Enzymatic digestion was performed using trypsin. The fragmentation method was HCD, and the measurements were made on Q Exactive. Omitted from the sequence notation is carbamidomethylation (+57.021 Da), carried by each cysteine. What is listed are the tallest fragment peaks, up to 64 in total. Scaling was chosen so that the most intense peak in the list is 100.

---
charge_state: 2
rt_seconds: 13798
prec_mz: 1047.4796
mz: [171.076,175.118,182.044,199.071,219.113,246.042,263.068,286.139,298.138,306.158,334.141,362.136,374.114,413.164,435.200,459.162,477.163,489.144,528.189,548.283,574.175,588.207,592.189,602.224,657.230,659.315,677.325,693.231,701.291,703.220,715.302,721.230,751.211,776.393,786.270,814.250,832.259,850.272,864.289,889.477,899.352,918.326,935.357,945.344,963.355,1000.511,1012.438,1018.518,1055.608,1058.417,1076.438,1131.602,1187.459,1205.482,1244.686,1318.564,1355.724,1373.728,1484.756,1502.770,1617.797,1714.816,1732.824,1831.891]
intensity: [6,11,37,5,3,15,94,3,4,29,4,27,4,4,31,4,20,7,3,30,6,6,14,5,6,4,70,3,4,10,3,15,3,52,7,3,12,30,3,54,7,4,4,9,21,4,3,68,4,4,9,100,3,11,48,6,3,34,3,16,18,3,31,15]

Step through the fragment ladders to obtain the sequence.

Precursor m/z 1047.4796 at 2+ works out to 2092.945 Da neutral mass.

y ions read from the C-terminal end; the starting point is water plus a proton (19.018):
y1 175.118: +156.100 = R
y2 306.158: +131.040 = M
y3 435.200: +129.042 = E
y4 548.283: +113.083 = L/I
y5 677.325: +129.042 = E
y6 776.393: +99.068 = V
y7 889.477: +113.084 = L/I
y8 1018.518: +129.041 = E
y9 1131.602: +113.084 = L/I
y10 1244.686: +113.084 = L/I
y11 1373.728: +129.042 = E
y12 1502.770: +129.042 = E
y13 1617.797: +115.027 = D
y14 1732.824: +115.027 = D
y15 1831.891: +99.067 = V
The last y ion falls 262.06 short of MH+, which corresponds to possibly D + M(+15.99)

b ions in order from the N-terminus, measured from a proton (1.007):
b2 263.068: +262.061 = possibly D + M(+15.99)
b3 362.136: +99.068 = V
b4 477.163: +115.027 = D
b5 592.189: +115.026 = D
b6 721.230: +129.041 = E
b7 850.272: +129.042 = E
b8 963.355: +113.083 = L/I
b9 1076.438: +113.083 = L/I
b10 1205.482: +129.044 = E
b11 1318.564: +113.082 = L/I

Partial sequence: <gap 262.061>VDDEELLELVELEMR. Any L could be I.

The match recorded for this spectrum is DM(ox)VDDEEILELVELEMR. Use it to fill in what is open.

- DM(ox): calculated 262.062, observed 262.061
Total: 2092.954 Da calculated, 2092.945 Da from the precursor.

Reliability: very strong
Annotated peaks:
175.118 y1
306.158 y2
435.200 y3
548.283 y4
677.325 y5
776.393 y6
889.477 y7
1018.518 y8
1131.602 y9
1244.686 y10
1373.728 y11
1502.770 y12
1617.797 y13
1732.824 y14
1831.891 y15
263.068 b2
362.136 b3
477.163 b4
592.189 b5
721.230 b6
850.272 b7
963.355 b8
1076.438 b9
1205.482 b10
1318.564 b11
659.315 y5-H2O
1000.511 y8-H2O
1355.724 y11-H2O
1484.756 y12-H2O
1714.816 y14-H2O
199.071 b2-CH4SO
298.138 b3-CH4SO
413.164 b4-CH4SO
528.189 b5-CH4SO
574.175 b5-H2O
657.230 b6-CH4SO
703.220 b6-H2O
786.270 b7-CH4SO
832.259 b7-H2O
945.344 b8-H2O
1012.438 b9-CH4SO
334.141 a3
693.231 a6
935.357 a8
489.144 internal DDEE